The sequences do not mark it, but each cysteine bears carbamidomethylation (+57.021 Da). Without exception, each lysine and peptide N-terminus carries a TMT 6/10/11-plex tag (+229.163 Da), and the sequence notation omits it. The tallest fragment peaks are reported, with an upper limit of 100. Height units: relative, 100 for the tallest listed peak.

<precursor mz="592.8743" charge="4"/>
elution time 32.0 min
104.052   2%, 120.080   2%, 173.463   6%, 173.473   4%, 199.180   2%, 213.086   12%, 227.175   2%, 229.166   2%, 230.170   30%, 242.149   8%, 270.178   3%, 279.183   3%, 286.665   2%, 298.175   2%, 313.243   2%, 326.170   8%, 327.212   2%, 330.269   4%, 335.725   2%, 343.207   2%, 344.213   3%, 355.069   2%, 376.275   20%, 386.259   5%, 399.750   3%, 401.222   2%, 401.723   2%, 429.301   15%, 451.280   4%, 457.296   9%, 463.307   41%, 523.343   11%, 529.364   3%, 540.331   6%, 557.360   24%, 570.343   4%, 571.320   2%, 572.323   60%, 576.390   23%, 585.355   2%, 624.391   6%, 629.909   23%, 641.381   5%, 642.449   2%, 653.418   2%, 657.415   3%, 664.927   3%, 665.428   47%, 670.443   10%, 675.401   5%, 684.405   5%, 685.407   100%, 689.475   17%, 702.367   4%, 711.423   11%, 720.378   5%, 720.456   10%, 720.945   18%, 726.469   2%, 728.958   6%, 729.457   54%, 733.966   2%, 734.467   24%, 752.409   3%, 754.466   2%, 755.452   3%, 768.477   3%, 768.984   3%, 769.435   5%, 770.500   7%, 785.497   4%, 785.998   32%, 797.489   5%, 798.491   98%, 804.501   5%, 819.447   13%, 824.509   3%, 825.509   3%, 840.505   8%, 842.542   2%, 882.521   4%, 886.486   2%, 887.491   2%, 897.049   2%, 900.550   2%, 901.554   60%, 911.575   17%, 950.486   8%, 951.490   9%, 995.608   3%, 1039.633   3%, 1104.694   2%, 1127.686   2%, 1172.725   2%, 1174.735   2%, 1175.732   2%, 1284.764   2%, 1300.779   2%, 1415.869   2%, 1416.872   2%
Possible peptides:
1. NIDLLLQAKPDILSK (confident)
Modifications: only the fixed ones; Chemical formula: C100[13C]12H193N22[15N]3O29; Precursor error: -1.2 ppm; Backbone bonds with an ion: 14 of 14; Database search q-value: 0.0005; Protein: AP complex subunit beta (CTHT_0019150, G0S302); Position in protein: 308-322; Organism: Chaetomium thermophilum; Precursor neutral mass: 2367.468 Da; Stretches of unproven order: none
Interpreted peaks: 376.28 (y1); 463.31 (y2); 576.39 (y3); 689.48 (y4); 804.50 (y5); 901.55 (y6); 451.28 (y6²⁺); 629.91 (y7²⁺); 665.43 (y8²⁺); 729.46 (y9²⁺); 786.00 (y10²⁺); 842.54 (y11²⁺); 344.21 (b1); 457.30 (b2); 572.32 (b3); 685.41 (b4); 798.49 (b5); 911.58 (b6); 1039.63 (b7); 734.47 (b9²⁺); 840.51 (b11²⁺); 897.05 (b12²⁺); 720.46 (y9-H2O²⁺); 720.95 (y9-NH3²⁺); 429.30 (a2); 657.42 (a4); 770.50 (a5); 199.18 (LL-CO internal); 213.09 (PD internal); 227.18 (LL internal); 242.15 (LQ internal); 326.17 (PDI internal); 557.36 (QAK internal); 570.34 (KPD internal); 641.38 (AKPD internal); 670.44 (LQAK internal); 230.17 (tag ion)
Another precursor seems to contribute: M(+15.99)IETVMLSTFK (3+, m/z 592.00): 523.34 (y2); 624.39 (y3); 711.42 (y4); 720.38 (b4); 819.45 (b5); 824.51 (y5); 950.49 (b6)

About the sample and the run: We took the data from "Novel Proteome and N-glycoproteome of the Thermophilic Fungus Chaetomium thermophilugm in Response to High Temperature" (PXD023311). The sample derives from Thermochaetoides thermophila. The sample was digested using trypsin. Which instrument and fragmentation? Q Exactive Plus and HCD.